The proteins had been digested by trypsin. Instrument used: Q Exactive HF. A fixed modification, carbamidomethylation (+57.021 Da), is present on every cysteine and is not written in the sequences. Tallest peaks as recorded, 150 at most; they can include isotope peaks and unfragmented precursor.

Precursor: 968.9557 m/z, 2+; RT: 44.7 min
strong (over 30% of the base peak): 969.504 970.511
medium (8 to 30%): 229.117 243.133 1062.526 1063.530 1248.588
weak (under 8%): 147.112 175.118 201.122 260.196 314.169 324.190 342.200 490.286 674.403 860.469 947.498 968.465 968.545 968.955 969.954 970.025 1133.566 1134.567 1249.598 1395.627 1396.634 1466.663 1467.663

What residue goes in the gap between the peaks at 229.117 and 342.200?
That is a gap of 113.083, so it matches leucine or isoleucine (L/I) (residue mass 113.084).

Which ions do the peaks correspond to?
y1	147.112
y2	260.196
y4	490.286
y6	674.403
y8	860.469
y9	947.498
y10	1062.526
y11	1133.566
y12	1248.588
y13	1395.627
y14	1466.663
b2	229.117
b3	342.200
b3-H2O	324.190
a2	201.122
parent 2+	968.955
int(LE)	243.133
int(LEA)	314.169
y10 isotope	1063.530
y11 isotope	1134.567
y12 isotope	1249.598
y13 isotope	1396.634
y14 isotope	1467.663

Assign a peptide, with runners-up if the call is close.
EVLEAM[+15.9949]N[+0.9840]ADSGQ[+0.9840]ALTELK
Estimated probability: 99%

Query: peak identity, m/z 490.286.
m/z 490.286 is due to y4, that is, the last 4 residues (TELK), charge 1+.

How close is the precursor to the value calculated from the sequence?
Calc. m/z 968.9564, error -0.8 ppm.